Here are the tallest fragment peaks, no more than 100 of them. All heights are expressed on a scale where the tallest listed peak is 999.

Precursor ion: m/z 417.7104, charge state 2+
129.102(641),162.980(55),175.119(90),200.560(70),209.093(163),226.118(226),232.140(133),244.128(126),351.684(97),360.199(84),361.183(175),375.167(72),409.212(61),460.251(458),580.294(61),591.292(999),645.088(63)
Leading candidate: DKMVEGR
Reliability: 0.99
Modified residues: none
Molecular formula: C33H59N11O12S
Calculated mass: 833.4065 Da
Error: -0.3 ppm
Backbone bonds with an ion: 6 of 6
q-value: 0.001
Taxon: Eubacterium maltosivorans
Specificity: one end was not made by the enzyme
Residues the ladder does not order: none
Fragment annotation: 175.119 -> y1 | 232.140 -> y2 | 361.183 -> y3 | 460.251 -> y4 | 591.292 -> y5 | 360.199 -> y6^2 | 244.128 -> b2 | 375.167 -> b3 | 351.684 -> y6-NH3^2 | 226.118 -> b2-H2O

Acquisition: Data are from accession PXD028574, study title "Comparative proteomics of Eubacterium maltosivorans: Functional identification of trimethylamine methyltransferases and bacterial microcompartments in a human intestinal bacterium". The biological material was derived from Eubacterium maltosivorans. The sample: material: cells; medium: basal medium with 2.5 g/L peptone and 2.5 g/L yeast extract; treatment: carnitine; dose: 20 mM; time: late exponential phase. Proteins were subjected to digestion with trypsin. For these measurements the instrument was Orbitrap Exploris 480 and fragmentation was done by HCD.